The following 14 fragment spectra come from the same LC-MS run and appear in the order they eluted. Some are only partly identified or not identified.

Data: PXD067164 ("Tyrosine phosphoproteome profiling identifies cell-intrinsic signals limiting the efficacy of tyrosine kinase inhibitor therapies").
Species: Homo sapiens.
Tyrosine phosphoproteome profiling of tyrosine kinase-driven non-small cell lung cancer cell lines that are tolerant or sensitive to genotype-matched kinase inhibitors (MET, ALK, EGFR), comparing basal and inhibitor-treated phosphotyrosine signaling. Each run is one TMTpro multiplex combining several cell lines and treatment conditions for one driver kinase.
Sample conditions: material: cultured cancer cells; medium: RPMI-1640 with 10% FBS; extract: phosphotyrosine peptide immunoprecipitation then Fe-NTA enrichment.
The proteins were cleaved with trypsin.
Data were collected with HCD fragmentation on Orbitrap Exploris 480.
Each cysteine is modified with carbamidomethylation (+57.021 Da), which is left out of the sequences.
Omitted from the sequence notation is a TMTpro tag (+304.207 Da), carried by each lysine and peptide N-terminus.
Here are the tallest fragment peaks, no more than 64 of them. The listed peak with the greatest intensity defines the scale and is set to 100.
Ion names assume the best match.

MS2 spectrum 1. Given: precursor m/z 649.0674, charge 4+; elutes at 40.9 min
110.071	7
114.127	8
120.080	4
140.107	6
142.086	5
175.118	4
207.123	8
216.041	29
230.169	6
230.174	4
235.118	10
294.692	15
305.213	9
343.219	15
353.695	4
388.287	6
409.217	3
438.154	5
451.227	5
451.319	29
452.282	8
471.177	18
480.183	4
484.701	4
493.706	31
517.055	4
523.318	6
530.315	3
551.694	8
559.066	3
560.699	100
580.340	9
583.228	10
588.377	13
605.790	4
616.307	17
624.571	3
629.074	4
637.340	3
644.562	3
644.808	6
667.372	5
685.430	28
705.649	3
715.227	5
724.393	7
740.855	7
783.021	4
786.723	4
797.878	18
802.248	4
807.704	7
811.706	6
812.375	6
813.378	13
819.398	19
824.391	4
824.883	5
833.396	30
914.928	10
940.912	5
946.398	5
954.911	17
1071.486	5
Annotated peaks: 110.071 imm(H) | 120.080 imm(F) | 216.041 imm(Y(ph)) | 294.692 y2(2+) | 305.213 whole tag | 343.219 y3(2+) | 451.319 y1 | 452.282 b1 | 523.318 b2 | 580.340 b3 | 588.377 y2 | 624.571 prec-H3PO4(4+) | 644.562 prec-H2O(4+) | 644.808 prec-NH3(4+) | 667.372 b4 | 685.430 y3 | 724.393 b5 | 740.855 b11(2+) | 797.878 b12(2+) | 824.391 b13-H2O(2+) | 824.883 b13-NH3(2+) | 833.396 b13(2+) | 946.398 b14-NH3(2+) | 954.911 b14(2+) | 1071.486 y16(2+)
Leading candidate: FAGSGNEENRNNAY(+79.97)PHK
Confidence in the match: 0.99

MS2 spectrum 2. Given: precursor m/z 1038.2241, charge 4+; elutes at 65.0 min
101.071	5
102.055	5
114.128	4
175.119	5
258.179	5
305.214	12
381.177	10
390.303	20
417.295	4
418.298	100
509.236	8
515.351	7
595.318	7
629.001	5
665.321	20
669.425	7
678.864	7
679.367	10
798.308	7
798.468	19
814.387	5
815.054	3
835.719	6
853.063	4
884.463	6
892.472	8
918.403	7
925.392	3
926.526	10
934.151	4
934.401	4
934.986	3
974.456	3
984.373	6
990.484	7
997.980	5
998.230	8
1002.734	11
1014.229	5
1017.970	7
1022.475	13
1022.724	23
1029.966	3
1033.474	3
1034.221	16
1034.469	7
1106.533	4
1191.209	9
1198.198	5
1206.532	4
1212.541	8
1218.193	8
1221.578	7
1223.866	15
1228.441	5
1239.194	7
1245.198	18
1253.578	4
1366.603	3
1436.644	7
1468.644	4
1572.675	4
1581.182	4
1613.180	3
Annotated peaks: 101.071 imm(Q) | 102.055 imm(E) | 175.119 y1 | 305.214 whole tag | 381.177 internal PPGE | 390.303 a1 | 418.298 b1 | 509.236 internal PPGEQ | 515.351 b2 | 595.318 y16(3+) | 629.001 y17(3+) | 665.321 y6 | 669.425 b4 | 678.864 y12(2+) | 679.367 y12(2+) M+1 | 798.468 b5 | 835.719 y21(3+) | 892.472 y16(2+) | 926.526 b6 | 990.484 y9 | 1366.603 y23-NH3(2+)
Leading candidate: LPPGEQCEGEEDTEY(+79.97)M(+15.99)TPSSRPLRPLDTSQSSR
Confidence in the match: 0.60
Other possibilities: LPPGEQCEGEEDTEYM(+15.99)T(+79.97)PSSRPLRPLDTSQSSR 0.20; LPPGEQCEGEEDT(+79.97)EYM(+15.99)TPSSRPLRPLDTSQSSR 0.05
Localization is not certain.

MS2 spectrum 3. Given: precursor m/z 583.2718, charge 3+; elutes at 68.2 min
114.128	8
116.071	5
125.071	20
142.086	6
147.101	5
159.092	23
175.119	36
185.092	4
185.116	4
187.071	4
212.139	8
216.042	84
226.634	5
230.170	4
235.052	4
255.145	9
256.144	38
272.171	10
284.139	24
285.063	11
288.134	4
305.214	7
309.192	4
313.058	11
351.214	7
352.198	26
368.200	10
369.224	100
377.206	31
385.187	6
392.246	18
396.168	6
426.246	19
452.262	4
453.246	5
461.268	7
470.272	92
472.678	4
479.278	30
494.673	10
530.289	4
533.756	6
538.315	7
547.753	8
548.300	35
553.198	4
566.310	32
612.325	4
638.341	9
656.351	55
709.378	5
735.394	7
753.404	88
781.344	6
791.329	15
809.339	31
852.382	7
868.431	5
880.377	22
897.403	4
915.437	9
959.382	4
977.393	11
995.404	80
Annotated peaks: 159.092 imm(W) | 175.119 y1 | 185.116 y3(2+) | 187.071 internal AD | 216.042 imm(Y(ph)) | 226.634 y4-H2O(2+) | 255.145 y2-NH3 | 256.144 internal PW-CO | 272.171 y2 | 284.139 internal PW | 288.134 internal WT | 305.214 whole tag | 351.214 y3-H2O | 352.198 y3-NH3 | 368.200 y6-H2O(2+) | 369.224 y3 | 377.206 y6(2+) | 385.187 internal PWT | 392.246 b1 | 452.262 y4-H2O | 453.246 y4-NH3 | 461.268 b2-H2O | 470.272 y4 | 479.278 b2 | 538.315 a3 | 548.300 b3-H2O | 566.310 b3 | 638.341 y5-H2O | 656.351 y5 | 735.394 y6-H2O | 753.404 y6 | 781.344 a4 | 791.329 b4-H2O | 809.339 b4 | 852.382 a5 | 868.431 y7 | 880.377 b5 | 977.393 b6-H2O | 995.404 b6
Leading candidate: SSSY(+79.97)ADPWTPPR
Confidence in the match: 0.99

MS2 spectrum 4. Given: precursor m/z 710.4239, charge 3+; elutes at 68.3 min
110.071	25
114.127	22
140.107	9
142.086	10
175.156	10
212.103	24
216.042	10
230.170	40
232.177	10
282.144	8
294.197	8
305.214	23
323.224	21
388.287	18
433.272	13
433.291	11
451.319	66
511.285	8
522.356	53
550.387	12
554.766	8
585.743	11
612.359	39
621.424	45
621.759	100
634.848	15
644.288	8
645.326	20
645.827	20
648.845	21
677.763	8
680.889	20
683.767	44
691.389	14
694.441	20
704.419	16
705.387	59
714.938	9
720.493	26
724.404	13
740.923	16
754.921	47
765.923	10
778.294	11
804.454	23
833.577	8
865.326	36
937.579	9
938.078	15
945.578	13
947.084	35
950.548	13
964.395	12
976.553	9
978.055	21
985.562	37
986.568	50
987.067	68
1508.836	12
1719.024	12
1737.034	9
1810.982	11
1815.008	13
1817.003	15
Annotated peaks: 216.042 imm(Y(ph)) | 305.214 whole tag | 433.272 b1 | 433.291 b2(2+) | 451.319 y1 | 522.356 y2 | 621.424 y3 | 648.845 b5(2+) | 677.763 prec-H3PO4(3+) | 704.419 prec-H2O(3+) | 705.387 b6(2+) | 720.493 y4 | 754.921 b7(2+) | 804.454 b8(2+) | 833.577 y5 | 1508.836 b7
Leading candidate: QKSY(+79.97)TLVVAK
Confidence in the match: 0.99

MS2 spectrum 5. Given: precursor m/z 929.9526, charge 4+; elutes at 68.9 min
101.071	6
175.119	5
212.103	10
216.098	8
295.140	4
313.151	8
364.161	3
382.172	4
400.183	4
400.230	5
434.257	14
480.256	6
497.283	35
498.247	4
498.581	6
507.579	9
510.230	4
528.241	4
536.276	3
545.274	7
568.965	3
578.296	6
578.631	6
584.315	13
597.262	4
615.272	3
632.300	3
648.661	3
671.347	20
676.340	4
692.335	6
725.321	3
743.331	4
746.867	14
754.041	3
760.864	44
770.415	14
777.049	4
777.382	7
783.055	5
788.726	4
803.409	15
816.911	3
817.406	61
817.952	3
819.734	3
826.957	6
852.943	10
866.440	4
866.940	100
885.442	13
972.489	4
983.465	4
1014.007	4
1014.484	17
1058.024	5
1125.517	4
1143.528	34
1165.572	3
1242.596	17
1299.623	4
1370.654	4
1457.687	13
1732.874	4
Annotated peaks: 101.071 imm(Q) | 175.119 y1 | 212.103 internal PN | 216.098 internal NT | 295.140 internal PNT-H2O | 313.151 internal PNT | 400.183 internal PNTS | 400.230 y3 | 434.257 b1 | 480.256 y4-NH3 | 497.283 y4 | 507.579 b10(3+) | 528.241 internal PNTSQ | 545.274 b11(3+) | 578.296 b12(3+) | 578.631 b12(3+) M+1 | 584.315 y5 | 615.272 internal PNTSQS | 648.661 b14(3+) | 671.347 y6 | 692.335 b9(2+) | 754.041 b17(3+) | 760.864 b10(2+) | 770.415 y7 | 783.055 b18(3+) | 817.406 b11(2+) | 866.940 b12(2+) | 885.442 y8 | 972.489 b14(2+) | 1014.007 b15-H2O(2+) | 1014.484 y9 | 1058.024 b16-NH3(2+) | 1125.517 y10-H2O | 1143.528 y10 | 1242.596 y11 | 1370.654 y12 | 1457.687 y13 | 1732.874 b12
Leading candidate: EPGRPTPTY(+79.97)HLVPNTSQSQVEEDVSSPPQR
Confidence in the match: 0.80
Other possibilities: EPGRPT(+79.97)PTYHLVPNTSQSQVEEDVSSPPQR 0.15
Localization is not certain.

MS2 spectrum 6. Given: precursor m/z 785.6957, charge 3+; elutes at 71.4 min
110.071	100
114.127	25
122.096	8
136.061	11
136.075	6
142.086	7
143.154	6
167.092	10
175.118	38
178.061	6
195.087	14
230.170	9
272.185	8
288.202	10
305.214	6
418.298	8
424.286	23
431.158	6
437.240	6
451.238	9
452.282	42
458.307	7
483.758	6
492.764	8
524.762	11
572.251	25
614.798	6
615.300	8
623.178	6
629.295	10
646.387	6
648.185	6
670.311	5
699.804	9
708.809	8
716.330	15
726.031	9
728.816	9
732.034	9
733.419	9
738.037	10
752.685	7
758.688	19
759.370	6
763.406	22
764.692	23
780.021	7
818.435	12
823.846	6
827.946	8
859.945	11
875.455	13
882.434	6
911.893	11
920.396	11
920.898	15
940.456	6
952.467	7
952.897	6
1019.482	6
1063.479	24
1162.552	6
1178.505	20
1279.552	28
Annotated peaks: 110.071 imm(H) | 136.075 imm(Y) | 167.092 internal GH-CO | 175.118 y1 | 195.087 internal GH | 288.202 y2 | 305.214 whole tag | 424.286 a1 | 431.158 internal PM(+15.99)AD | 452.282 b1 | 458.307 y4 | 646.387 y6 | 699.804 y12-H2O(2+) | 708.809 y12(2+) | 733.419 y7 | 780.021 prec-NH3(3+) | 818.435 b5-CH4SO | 875.455 b6-CH4SO | 882.434 b5 | 1063.479 y9 | 1178.505 y10 | 1279.552 y11
Leading candidate: FPM(+15.99)ADGHTDSY(+79.97)STSAVLR
Confidence in the match: 0.99

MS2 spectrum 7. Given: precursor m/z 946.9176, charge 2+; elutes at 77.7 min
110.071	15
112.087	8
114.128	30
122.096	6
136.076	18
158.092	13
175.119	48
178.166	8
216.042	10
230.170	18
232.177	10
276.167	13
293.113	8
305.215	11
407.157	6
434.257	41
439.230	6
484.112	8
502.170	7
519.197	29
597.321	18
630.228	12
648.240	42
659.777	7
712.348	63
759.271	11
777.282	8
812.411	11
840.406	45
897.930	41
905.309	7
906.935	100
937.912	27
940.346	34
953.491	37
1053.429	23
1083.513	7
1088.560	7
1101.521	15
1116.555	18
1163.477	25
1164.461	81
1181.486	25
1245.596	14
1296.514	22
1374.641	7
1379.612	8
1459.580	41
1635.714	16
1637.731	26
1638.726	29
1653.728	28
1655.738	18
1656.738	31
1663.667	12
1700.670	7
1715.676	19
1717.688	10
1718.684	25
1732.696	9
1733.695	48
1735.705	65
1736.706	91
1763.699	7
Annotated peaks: 112.087 imm(R-NH3) | 136.076 imm(Y) | 158.092 y1-NH3 | 175.119 y1 | 216.042 imm(Y(ph)) | 276.167 y2 | 293.113 internal YE | 305.215 whole tag | 407.157 internal YDQ | 434.257 b1 | 502.170 y3-NH3 | 519.197 y3 | 597.321 b2 | 630.228 y4-H2O | 648.240 y4 | 712.348 b3 | 759.271 y5-H2O | 777.282 y5 | 812.411 a4 | 840.406 b4 | 897.930 prec-H3PO4(2+) | 937.912 prec-H2O(2+) | 940.346 y6 | 953.491 b5 | 1053.429 y7 | 1088.560 a6 | 1116.555 b6 | 1163.477 y8-H2O | 1164.461 y8-NH3 | 1181.486 y8 | 1245.596 b7 | 1296.514 y9 | 1374.641 b8 | 1459.580 y10
Leading candidate: EYDQLYEEY(+79.97)TR
Confidence in the match: 0.99

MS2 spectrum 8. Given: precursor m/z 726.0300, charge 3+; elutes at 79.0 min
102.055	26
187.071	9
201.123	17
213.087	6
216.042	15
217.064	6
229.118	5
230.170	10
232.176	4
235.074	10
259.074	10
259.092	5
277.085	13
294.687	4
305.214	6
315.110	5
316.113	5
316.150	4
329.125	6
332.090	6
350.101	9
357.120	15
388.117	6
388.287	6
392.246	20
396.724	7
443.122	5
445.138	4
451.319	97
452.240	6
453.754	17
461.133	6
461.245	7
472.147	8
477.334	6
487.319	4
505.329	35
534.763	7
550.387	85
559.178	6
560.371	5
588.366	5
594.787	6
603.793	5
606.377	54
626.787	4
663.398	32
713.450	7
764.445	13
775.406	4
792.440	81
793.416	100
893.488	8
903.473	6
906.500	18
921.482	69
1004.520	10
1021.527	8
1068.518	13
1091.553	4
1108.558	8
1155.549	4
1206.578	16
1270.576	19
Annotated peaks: 102.055 imm(E) | 187.071 internal GE | 201.123 internal DI-CO | 216.042 imm(Y(ph)) | 217.064 internal M(+15.99)S-H2O | 229.118 internal DI | 235.074 internal M(+15.99)S | 259.074 internal EM(+15.99)-H2O | 259.092 internal EE | 277.085 internal EM(+15.99) | 305.214 whole tag | 316.113 internal GEE | 316.150 internal SDI | 329.125 internal IY(+79.97)-CO | 332.090 internal M(+15.99)SD-H2O | 350.101 internal M(+15.99)SD | 357.120 internal IY(+79.97) | 392.246 b1 | 451.319 y1 | 453.754 y4(2+) | 472.147 internal DIY(+79.97) | 477.334 a2 | 487.319 b2-H2O | 505.329 b2 | 550.387 y2 | 559.178 internal SDIY(+79.97) | 588.366 b3-H2O | 606.377 b3 | 663.398 b4 | 764.445 a5 | 775.406 y3-H2O | 792.440 b5 | 793.416 y3 | 893.488 a6 | 903.473 b6-H2O | 906.500 y4 | 921.482 b6 | 1004.520 b7-CH4SO | 1021.527 y5 | 1068.518 b7 | 1091.553 b8-CH4SO | 1108.558 y6 | 1155.549 b8 | 1206.578 b9-CH4SO | 1270.576 b9
Leading candidate: SITGEEM(+15.99)SDIY(+79.97)VK
Confidence in the match: 0.99

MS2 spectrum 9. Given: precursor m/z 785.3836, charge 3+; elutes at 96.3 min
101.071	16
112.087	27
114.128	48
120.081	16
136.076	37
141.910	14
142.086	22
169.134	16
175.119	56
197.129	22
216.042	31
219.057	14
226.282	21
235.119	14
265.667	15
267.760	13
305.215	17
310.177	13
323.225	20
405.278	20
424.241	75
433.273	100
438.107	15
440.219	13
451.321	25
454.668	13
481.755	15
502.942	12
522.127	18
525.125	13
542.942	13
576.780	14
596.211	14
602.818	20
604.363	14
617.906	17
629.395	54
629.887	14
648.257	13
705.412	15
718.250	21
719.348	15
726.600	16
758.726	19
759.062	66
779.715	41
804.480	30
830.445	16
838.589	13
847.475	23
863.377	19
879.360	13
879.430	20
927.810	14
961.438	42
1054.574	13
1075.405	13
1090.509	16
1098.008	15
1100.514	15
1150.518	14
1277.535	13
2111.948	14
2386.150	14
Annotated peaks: 101.071 imm(Q) | 112.087 imm(R-NH3) | 136.076 imm(Y) | 175.119 y1 | 216.042 imm(Y(ph)) | 305.215 whole tag | 405.278 a1 | 424.241 y8(2+) | 433.273 b1 | 481.755 y9(2+) | 522.127 internal Y(+79.97)YD | 602.818 y11(2+) | 629.395 b3 | 718.250 internal PVY(+79.97)YD | 779.715 prec-NH3(3+) | 830.445 y8-NH3 | 847.475 y8 | 863.377 y14(2+) | 961.438 y16(2+) | 1090.509 b16(2+) | 1150.518 b6
Leading candidate: QPVY(+79.97)YDELDAASSSLRR
Confidence in the match: 0.50
Other possibilities: QPVYY(+79.97)DELDAASSSLRR 0.40
Localization is not certain.

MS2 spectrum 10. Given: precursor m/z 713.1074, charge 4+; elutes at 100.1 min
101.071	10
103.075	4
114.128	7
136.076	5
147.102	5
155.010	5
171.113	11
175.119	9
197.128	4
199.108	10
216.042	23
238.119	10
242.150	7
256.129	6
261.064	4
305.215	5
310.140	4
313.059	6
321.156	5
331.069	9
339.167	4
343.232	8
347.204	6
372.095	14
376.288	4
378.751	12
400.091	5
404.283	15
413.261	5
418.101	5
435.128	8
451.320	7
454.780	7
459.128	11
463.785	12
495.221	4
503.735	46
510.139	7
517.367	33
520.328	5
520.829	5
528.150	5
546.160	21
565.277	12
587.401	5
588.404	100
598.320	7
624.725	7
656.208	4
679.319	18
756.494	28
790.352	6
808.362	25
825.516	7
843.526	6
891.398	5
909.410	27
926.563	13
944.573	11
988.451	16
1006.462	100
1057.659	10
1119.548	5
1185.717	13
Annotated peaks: 101.071 imm(Q) | 136.076 imm(Y) | 171.113 internal PT-CO | 175.119 y1 | 199.108 internal PT | 216.042 imm(Y(ph)) | 238.119 internal PAS-H2O | 242.150 internal LQ | 256.129 internal PAS | 305.215 whole tag | 313.059 internal SY(+79.97)-H2O | 331.069 internal SY(+79.97) | 347.204 y3 | 372.095 internal Y(+79.97)Q | 376.288 a1 | 400.091 internal SSY(+79.97)-H2O | 404.283 b1 | 418.101 internal SSY(+79.97) | 459.128 internal SY(+79.97)Q | 495.221 y9-NH3(2+) | 503.735 y9(2+) | 517.367 b2 | 546.160 internal QSSY(+79.97) | 565.277 y5 | 588.404 b3 | 598.320 internal PASTLQ | 679.319 y6 | 756.494 b5 | 790.352 y7-H2O | 808.362 y7 | 825.516 b6-H2O | 843.526 b6 | 891.398 y8-H2O | 909.410 y8 | 926.563 b7-H2O | 944.573 b7 | 988.451 y9-H2O | 1006.462 y9 | 1057.659 b8 | 1119.548 y10 | 1185.717 b9
Leading candidate: VLAPASTLQSSY(+79.97)QIPTENSMTAR
Confidence in the match: 0.65
Other possibilities: VLAPASTLQSS(+79.97)YQIPTENSMTAR 0.20; VLAPASTLQS(+79.97)SYQIPTENSMTAR 0.10
Localization is not certain.

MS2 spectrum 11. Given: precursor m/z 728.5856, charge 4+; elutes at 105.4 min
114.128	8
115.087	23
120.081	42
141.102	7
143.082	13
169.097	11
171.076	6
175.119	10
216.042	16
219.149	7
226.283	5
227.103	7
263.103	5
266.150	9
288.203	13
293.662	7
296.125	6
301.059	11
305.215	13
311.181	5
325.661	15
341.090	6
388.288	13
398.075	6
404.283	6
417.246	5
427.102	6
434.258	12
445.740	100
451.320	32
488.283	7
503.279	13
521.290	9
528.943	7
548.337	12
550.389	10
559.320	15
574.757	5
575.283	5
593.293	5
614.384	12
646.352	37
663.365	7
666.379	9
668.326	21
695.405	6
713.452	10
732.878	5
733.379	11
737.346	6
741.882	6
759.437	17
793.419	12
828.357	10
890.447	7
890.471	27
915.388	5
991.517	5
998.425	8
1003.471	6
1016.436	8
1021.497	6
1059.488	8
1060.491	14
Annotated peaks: 120.081 imm(F) | 141.102 internal PA-CO | 169.097 internal PA | 216.042 imm(Y(ph)) | 227.103 internal PE | 305.215 whole tag | 341.090 internal PY(+79.97) | 434.258 b1 | 445.740 y4(2+) | 451.320 y1 | 503.279 b2-H2O | 521.290 b2 | 550.389 y2 | 668.326 b3 | 741.882 y10-H3PO4(2+) | 793.419 y3 | 828.357 b4 | 890.471 y4 | 915.388 b5 | 991.517 y5 | 998.425 b6-H2O | 1016.436 b6
Leading candidate: ESM(+15.99)CSTPAFPVS(+79.97)PETPY(+79.97)VK
Confidence in the match: 0.90

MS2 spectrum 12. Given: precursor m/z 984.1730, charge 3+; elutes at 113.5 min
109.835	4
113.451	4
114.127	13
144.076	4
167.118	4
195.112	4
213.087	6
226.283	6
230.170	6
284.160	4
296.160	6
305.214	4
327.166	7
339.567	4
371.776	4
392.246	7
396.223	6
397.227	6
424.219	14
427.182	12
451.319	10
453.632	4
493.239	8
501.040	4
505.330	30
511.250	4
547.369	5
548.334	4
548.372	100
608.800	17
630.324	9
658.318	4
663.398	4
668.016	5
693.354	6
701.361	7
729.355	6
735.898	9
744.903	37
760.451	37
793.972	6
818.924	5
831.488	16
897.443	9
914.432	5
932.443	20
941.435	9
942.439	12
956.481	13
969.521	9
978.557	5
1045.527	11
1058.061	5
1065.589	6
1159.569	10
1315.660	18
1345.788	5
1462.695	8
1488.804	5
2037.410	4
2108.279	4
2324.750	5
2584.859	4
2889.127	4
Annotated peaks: 167.118 internal PP-CO | 195.112 internal PP | 213.087 internal PD | 296.160 internal PPT | 305.214 whole tag | 327.166 internal PTQ | 392.246 b1 | 424.219 internal PPTQ | 451.319 y1 | 505.330 b2 | 511.250 internal PPTQS | 548.372 y2 | 658.318 internal PPTQSF | 663.398 y3 | 735.898 y11-H2O(2+) | 744.903 y11(2+) | 760.451 y4 | 831.488 y5 | 914.432 b5-H2O | 932.443 b5 | 978.557 y6 | 1045.527 b6 | 1065.589 y7 | 1159.569 b7 | 1315.660 b9 | 1462.695 b10 | 1488.804 y11
Leading candidate: SLPSY(+79.97)LNGVM(+15.99)PPTQSFAPDPK
Confidence in the match: 0.99

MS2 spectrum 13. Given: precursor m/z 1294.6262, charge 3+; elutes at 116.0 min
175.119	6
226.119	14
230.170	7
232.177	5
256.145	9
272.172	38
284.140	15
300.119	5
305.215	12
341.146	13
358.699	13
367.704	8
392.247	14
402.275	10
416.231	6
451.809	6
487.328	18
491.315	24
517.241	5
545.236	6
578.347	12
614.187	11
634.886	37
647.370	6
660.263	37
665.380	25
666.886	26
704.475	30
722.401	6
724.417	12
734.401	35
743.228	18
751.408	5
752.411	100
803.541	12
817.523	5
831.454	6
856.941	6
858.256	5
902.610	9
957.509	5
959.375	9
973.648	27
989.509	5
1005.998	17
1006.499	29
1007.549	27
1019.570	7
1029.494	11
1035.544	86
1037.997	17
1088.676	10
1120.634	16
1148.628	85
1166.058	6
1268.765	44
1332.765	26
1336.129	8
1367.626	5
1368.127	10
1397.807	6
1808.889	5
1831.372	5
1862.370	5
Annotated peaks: 175.119 y1 | 226.119 internal PQ | 256.145 internal PW-CO | 272.172 y2 | 284.140 internal PW | 300.119 internal DPS | 305.215 whole tag | 341.146 internal PQD | 392.247 b1 | 402.275 y4(2+) | 451.809 y5(2+) | 487.328 y6(2+) | 491.315 b2 | 545.236 internal PQDGF | 578.347 b3 | 614.187 internal PSDY(+79.97)A | 634.886 y9-CH4SO(2+) | 647.370 b4-H2O | 660.263 internal PQDGFD | 665.380 b4 | 666.886 y9(2+) | 704.475 y3 | 722.401 y10-H2O(2+) | 724.417 a5 | 734.401 b5-H2O | 743.228 internal PSDY(+79.97)AE | 752.411 b5 | 803.541 y4 | 831.454 b6-H2O | 902.610 y5 | 973.648 y6 | 1005.998 y15-CH4SO(2+) | 1006.499 y15-CH4SO(2+) M+1 | 1007.549 a7 | 1035.544 b7 | 1037.997 y15(2+) | 1088.676 y7 | 1120.634 a8 | 1148.628 b8 | 1268.765 y9-CH4SO | 1332.765 y9 | 1367.626 y21(2+) | 1368.127 y21(2+) M+1 | 1397.807 y10-CH4SO
Leading candidate: SVSSSPWLPQDGFDPSDY(+79.97)AEPM(+15.99)DAVVKPR
Confidence in the match: 0.90
Other possibilities: SVSSSPWLPQDGFDPS(+79.97)DYAEPM(+15.99)DAVVKPR 0.10
Localization is not certain.

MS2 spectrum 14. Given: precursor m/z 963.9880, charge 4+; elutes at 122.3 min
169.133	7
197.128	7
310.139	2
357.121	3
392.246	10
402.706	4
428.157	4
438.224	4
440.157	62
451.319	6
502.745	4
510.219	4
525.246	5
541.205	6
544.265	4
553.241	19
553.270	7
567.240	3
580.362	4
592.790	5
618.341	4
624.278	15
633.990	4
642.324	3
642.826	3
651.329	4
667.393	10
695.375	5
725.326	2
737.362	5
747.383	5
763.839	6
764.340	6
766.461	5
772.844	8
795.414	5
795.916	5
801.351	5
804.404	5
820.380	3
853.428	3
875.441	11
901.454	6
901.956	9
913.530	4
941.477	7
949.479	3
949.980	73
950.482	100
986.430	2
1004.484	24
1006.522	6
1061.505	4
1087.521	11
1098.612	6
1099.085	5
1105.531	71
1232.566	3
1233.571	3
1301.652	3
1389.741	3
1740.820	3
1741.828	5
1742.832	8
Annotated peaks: 169.133 internal PV-CO | 197.128 internal PV | 310.139 internal PPD | 357.121 internal Y(+79.97)L | 392.246 b1 | 428.157 internal Y(+79.97)LA | 440.157 internal PVY(+79.97) | 451.319 y1 | 510.219 internal PPDAE | 541.205 internal TPVY(+79.97) | 553.241 internal PVY(+79.97)L | 567.240 internal PPDAEG | 580.362 y2 | 618.341 b3 | 624.278 internal PVY(+79.97)LA | 667.393 y3 | 695.375 y10(2+) | 737.362 internal PVY(+79.97)LAL | 747.383 b4 | 766.461 y4 | 795.414 y12(2+) | 795.916 y12(2+) M+1 | 804.404 b5 | 875.441 b6 | 901.454 y14(2+) | 901.956 y14(2+) M+1 | 913.530 y5 | 949.980 y15(2+) | 950.482 y23(3+) | 1004.484 b7 | 1006.522 y16(2+) | 1087.521 b8-H2O | 1098.612 y7 | 1105.531 b8 | 1301.652 b10 | 1389.741 y10
Leading candidate: SPEEGAETPVY(+79.97)LALLPPDAEGPHGQFVSEK
Confidence in the match: 0.99